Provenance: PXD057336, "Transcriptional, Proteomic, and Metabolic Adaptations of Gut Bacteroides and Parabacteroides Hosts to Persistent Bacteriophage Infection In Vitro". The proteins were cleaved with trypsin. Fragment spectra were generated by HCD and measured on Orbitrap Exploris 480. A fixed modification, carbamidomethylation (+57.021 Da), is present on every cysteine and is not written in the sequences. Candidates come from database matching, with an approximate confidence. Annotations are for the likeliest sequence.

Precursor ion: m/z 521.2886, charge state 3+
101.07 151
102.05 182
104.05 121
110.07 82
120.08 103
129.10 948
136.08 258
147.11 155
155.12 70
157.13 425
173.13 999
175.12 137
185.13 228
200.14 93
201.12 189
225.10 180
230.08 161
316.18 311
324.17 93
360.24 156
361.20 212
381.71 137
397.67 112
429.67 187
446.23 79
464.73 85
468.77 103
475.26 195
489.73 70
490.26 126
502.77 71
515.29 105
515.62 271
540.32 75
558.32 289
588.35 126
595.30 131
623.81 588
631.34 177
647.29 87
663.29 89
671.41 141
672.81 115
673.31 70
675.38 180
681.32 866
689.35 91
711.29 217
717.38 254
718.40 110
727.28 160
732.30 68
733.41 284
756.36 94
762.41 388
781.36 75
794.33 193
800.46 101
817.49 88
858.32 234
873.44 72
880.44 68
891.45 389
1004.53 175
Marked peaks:
y1 175.12
y3 360.24
y4 475.26
y5 588.35
y6 675.38
y7 762.41
y7^2+ 381.71
y8 891.45
y8^2+ 446.23
y9 1004.53
y9^2+ 502.77
y12^2+ 631.34
y14^2+ 717.38
b2 200.14
b6 558.32
b7 671.41
y8-H2O 873.44
b6-H2O 540.32
precursor-H2O^3+ 515.29
precursor-NH3^3+ 515.62
immonium E 102.05
Candidates, best first:
#1 KATGSIIESSLDKGR (prob. 99%)
Formula: C65H116N20O24 | Theoretical neutral mass: 1560.8471 Da | Mass error: -2.0 ppm | Matched intensity: 29% | Backbone bonds with an ion: 11 of 14 | Protein: Translation initiation factor IF-2 (infB, A0A139KU12) | Location: 711-725 | Species: Bacteroides intestinalis | Observed mass: 1560.844 Da